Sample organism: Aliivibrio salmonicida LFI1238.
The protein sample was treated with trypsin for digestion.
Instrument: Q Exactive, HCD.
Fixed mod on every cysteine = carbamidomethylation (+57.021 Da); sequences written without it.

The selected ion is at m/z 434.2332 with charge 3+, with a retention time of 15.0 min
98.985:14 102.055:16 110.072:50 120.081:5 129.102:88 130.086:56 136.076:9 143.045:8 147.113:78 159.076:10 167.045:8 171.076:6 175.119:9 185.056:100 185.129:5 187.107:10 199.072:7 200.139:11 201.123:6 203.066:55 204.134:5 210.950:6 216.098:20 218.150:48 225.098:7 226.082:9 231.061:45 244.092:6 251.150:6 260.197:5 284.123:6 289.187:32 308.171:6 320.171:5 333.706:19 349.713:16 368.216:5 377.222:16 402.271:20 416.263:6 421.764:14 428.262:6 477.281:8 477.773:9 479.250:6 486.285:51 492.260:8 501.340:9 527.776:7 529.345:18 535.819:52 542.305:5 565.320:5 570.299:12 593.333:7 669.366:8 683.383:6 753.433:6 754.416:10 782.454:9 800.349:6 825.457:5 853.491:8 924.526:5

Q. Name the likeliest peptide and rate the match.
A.
1) DDVERGQVLAAK | 99%

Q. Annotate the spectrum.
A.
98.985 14 ?
102.055 16 imm(E)
110.072 50 ?
120.081 5 ?
129.102 88 y1-H2O
130.086 56 y1-NH3
136.076 9 ?
143.045 8 ?
147.113 78 y1
159.076 10 ?
167.045 8 ?
171.076 6 ?
175.119 9 ?
185.056 100 ?
185.129 5 int(LA)
187.107 10 ?
199.072 7 ?
200.139 11 y2-H2O
201.123 6 y2-NH3
203.066 55 a2
204.134 5 ?
210.950 6 ?
216.098 20 ?
218.150 48 y2
225.098 7 ?
226.082 9 ?
231.061 45 b2
244.092 6 ?
251.150 6 ?
260.197 5 ?
284.123 6 ?
289.187 32 y3
308.171 6 ?
320.171 5 ?
333.706 19 ?
349.713 16 ?
368.216 5 ?
377.222 16 ?
402.271 20 y4
416.263 6 ?
421.764 14 y8²⁺
428.262 6 ?
477.281 8 y9-H2O²⁺
477.773 9 y9-NH3²⁺
479.250 6 ?
486.285 51 y9²⁺
492.260 8 ?
501.340 9 y5
527.776 7 ?
529.345 18 ?
535.819 52 y10²⁺
542.305 5 ?
565.320 5 ?
570.299 12 ?
593.333 7 y11²⁺
669.366 8 ?
683.383 6 ?
753.433 6 ?
754.416 10 ?
782.454 9 ?
800.349 6 b7
825.457 5 ?
853.491 8 ?
924.526 5 ?